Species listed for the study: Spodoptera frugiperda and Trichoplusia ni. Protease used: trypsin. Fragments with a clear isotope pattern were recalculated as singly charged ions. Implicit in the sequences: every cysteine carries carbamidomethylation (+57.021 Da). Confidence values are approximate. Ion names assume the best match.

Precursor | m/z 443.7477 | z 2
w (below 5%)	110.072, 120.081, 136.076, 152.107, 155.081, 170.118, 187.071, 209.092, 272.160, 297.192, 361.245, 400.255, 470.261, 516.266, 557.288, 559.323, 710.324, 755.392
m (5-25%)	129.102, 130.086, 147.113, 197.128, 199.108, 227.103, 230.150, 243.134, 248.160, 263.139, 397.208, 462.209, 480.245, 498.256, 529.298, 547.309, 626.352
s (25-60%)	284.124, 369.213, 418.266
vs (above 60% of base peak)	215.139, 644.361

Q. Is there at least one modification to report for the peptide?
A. No, nothing to report.

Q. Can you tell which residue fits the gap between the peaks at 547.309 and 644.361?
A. Taking the difference yields 97.052, in agreement with proline (P), residue mass 97.053.

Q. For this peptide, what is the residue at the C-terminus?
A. Lysine [K].

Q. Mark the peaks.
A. y1+ (147.113), y2+ (248.160), y3+ (361.245), y4+ (418.266), y5+ (547.309), y6+ (644.361), b2+ (243.134), y1-H2O+ (129.102), y1-NH3+ (130.086), y2-H2O+ (230.150), y4-H2O+ (400.255), y5-H2O+ (529.298), y6-H2O+ (626.352), y7-H2O+ (755.392), a2+ (215.139), internal EG (187.071), internal EP-CO (199.108), internal EP-H2O (209.092), internal EP (227.103), internal GLT (272.160), internal PEG (284.124), internal PEGL (397.208), internal PEGLT (498.256)

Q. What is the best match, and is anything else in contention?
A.
- LEPEGLTK (99%)

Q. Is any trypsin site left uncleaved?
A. Count: 0.

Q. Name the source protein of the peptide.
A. Inosine triphosphate pyrophosphatase (SFRICE_018209, A0A2H1W6E3, Spodoptera frugiperda), residues 91 to 98; it is shared, with other genes numbering 2.

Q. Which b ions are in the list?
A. b2.

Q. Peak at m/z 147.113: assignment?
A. At m/z 147.113 the ion is y1+, which denotes the last residue (K), charge 1+.